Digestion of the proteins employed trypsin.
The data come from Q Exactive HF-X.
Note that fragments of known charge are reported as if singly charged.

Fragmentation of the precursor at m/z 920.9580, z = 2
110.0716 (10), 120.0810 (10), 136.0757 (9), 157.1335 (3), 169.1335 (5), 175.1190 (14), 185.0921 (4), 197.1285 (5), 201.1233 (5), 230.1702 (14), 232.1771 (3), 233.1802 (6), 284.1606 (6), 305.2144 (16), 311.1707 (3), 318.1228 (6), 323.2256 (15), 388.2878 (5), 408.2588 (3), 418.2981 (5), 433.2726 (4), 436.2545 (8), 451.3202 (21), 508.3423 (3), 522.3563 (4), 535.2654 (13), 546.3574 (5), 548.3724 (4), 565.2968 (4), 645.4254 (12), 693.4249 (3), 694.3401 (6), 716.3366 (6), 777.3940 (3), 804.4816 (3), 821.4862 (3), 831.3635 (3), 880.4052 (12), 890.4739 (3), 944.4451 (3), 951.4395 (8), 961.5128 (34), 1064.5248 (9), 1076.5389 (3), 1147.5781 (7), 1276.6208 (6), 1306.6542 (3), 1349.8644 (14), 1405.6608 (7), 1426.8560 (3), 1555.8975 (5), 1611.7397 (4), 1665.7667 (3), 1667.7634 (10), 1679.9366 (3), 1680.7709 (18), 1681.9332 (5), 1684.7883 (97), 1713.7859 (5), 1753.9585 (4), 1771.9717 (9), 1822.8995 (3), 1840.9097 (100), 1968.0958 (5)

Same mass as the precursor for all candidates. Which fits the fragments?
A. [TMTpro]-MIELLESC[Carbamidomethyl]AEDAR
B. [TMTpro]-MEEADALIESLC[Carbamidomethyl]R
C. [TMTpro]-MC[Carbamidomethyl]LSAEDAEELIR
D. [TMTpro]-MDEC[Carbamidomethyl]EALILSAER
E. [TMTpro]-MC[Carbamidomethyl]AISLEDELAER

Choice B, [TMTpro]-MEEADALIESLC[Carbamidomethyl]R. b and y ions that find a matching peak: 3 for A, 16 for B, 3 for C, 3 for D and 3 for E.

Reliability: 99%
Peak labels: {"y1": 175.1190, "y4": 535.2654, "y6": 777.3940, "y7": 890.4739, "y8": 961.5128, "y9": 1076.5389, "y10": 1147.5781, "y11": 1276.6208, "y12": 1405.6608, "b1": 436.2545, "b2": 565.2968, "b3": 694.3401, "b5": 880.4052, "b6": 951.4395, "b7": 1064.5248, "b9": 1306.6542, "y2-NH3": 318.1228, "a1": 408.2588, "prec": 1840.9097, "cleaved tag": 305.2144}